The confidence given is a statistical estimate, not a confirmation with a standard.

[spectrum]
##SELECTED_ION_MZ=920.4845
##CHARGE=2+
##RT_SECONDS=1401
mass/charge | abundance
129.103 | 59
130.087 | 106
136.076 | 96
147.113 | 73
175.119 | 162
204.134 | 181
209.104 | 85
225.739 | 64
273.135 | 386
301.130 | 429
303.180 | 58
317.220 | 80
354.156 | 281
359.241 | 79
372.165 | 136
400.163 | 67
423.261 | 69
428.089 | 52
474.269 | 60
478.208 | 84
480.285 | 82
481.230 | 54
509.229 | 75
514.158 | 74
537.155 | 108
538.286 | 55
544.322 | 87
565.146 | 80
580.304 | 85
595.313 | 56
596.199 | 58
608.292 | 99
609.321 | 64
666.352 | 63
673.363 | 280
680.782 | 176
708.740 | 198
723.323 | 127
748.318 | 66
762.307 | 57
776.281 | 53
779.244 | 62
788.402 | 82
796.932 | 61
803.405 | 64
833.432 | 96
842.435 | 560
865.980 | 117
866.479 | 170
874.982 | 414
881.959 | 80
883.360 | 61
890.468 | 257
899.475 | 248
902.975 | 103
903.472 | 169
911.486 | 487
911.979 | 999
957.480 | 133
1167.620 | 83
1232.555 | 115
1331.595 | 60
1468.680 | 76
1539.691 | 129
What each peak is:
175.12	y1 +R
303.18	y2 +Q
544.32	y5 +AVA
673.36	y6 +E
788.40	y7 +D
842.44	y16 2+
1167.62	b11
833.43	b16 2+
911.49	p-H2O 2+
911.98	p-NH3 2+
First choice: RPAAAVVAC(cam)RDEAVAQR, 0.90
Mods: carbamidomethylation on C9
Formula: C75H130N28O24S
Calculated mass: 1838.9533 Da
Mass error: +0.6 ppm
Cleavages seen: 6 of 16
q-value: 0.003
Observed mass: 1838.954 Da
Residues the ladder does not order: P2-R10, A13-A15

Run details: The analysed material came from Streptomyces peucetius subsp. caesius. Digestion protease: trypsin. The mass spectrometer used was Q Exactive HF, with HCD as the fragmentation method.